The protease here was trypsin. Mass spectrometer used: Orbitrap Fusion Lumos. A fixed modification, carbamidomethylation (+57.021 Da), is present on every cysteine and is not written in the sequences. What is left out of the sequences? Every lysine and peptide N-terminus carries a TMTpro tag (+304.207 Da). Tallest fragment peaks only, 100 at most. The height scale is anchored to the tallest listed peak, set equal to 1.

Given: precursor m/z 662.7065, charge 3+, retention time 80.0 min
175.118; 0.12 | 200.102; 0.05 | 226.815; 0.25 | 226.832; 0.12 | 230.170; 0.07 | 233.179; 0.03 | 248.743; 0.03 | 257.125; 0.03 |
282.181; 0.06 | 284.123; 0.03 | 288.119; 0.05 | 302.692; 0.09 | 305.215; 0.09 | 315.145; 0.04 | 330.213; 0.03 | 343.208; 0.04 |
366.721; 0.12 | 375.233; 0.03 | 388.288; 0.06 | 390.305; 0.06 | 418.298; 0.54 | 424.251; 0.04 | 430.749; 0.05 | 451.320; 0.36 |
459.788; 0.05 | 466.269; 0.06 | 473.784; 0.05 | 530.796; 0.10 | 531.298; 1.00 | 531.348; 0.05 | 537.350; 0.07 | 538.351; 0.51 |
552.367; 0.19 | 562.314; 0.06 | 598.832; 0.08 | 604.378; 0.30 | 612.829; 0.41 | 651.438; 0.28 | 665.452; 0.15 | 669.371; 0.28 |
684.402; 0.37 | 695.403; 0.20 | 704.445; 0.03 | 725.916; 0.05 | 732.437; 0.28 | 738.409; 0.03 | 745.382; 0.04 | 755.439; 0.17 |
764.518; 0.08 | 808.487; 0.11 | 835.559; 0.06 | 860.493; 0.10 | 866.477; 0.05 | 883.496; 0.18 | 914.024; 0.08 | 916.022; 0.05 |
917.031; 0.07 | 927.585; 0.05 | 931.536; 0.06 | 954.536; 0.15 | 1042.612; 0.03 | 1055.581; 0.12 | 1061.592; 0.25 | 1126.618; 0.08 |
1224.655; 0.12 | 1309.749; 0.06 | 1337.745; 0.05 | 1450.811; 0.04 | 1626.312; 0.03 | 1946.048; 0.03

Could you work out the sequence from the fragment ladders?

The precursor has m/z 662.7065 and charge 3+, which gives a neutral mass of 1985.098 Da.

y series, read from the C-terminus, starting from water plus a proton (19.018):
y1 175.118: +156.100 = R
y? 684.402: +509.284 = a gap that this step does not resolve
y? 755.439: +71.037 = A
y? 883.496: +128.057 = Q
y? 954.536: +71.040 = A
y? 1055.581: +101.045 = T
y? 1126.618: +71.037 = A
What remains between the final y ion and the whole peptide (MH+)? 859.49 = a gap that this step does not resolve

The b-ion series, read from the N-terminus, with a start of 1.007 (one proton):
b1 418.298: +417.291 = L/I with the terminal +304.21
b2 604.378: +186.080 = W
b3 732.437: +128.059 = Q
b4 860.493: +128.056 = Q
b5 931.536: +71.043 = A

Sequence with mass gaps: LWQQATAQA(509.284 Da)R. I and L are not distinguished.

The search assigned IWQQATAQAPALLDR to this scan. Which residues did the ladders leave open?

509.284 = PALLD (calculated 509.285)
Whole peptide: calculated 1985.102 Da, measured 1985.098.

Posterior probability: 0.99
Assigned peaks: 175.118 = y1 | 282.181 = internal-PAL | 305.215 = cleaved tag | 390.305 = a1 | 418.298 = b1 | 604.378 = b2 | 684.402 = y6 | 704.445 = a3 | 732.437 = b3 | 738.409 = y7-NH3 | 755.439 = y7 | 860.493 = b4 | 866.477 = y8-NH3 | 883.496 = y8 | 931.536 = b5 | 954.536 = y9 | 1055.581 = y10 | 1126.618 = y11